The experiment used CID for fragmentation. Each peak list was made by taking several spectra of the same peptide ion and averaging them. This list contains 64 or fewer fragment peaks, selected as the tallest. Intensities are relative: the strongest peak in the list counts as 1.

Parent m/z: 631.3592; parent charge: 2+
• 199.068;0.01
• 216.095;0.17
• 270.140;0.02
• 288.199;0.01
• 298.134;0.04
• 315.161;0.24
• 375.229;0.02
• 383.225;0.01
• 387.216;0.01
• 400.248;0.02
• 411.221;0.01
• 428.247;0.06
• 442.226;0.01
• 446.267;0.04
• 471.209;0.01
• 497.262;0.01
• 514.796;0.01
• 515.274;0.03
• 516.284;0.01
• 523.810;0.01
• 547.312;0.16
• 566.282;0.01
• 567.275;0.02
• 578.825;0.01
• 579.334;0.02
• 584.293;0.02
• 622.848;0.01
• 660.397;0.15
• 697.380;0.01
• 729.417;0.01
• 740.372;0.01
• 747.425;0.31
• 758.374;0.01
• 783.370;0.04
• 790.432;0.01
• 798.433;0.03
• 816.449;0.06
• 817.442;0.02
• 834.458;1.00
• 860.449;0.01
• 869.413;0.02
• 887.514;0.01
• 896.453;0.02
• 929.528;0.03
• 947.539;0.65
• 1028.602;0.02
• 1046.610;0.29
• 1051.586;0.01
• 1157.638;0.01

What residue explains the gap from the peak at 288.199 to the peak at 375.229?
The gap amounts to 87.030; the matching residue is serine (S) at residue mass 87.032.

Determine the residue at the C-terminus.
It is arginine (R).

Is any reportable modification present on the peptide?
No, nothing to report.

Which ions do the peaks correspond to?
y_2 288.199, y_3 375.229, y_4 446.267, y_5 547.312, y_6 660.397, y_7 747.425, y_8 834.458, y_9 947.539, y_10 1046.610, y_10++ 523.810, b_2 216.095, b_3 315.161, b_4 428.247, b_5 515.274, b_8 816.449, y_7-H2O 729.417, y_8-NH3 817.442, y_9-H2O 929.528, y_10-H2O 1028.602, y_10-H2O++ 514.796, y_11-NH3 1157.638, y_11-H2O++ 578.825, b_2-NH3 199.068, b_3-NH3 298.134, b_4-NH3 411.221, b_5-H2O 497.262, b_6-H2O 584.293, b_7-H2O 697.380, b_8-H2O 798.433, a_4 400.248, p-NH3++ 622.848, int VISS 387.216, b_5 M+1 516.284

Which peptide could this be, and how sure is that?
SQVISSLTASLR
Assignment confidence: near certain, 99%

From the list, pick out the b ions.
b2, b3, b4, b5 and b8.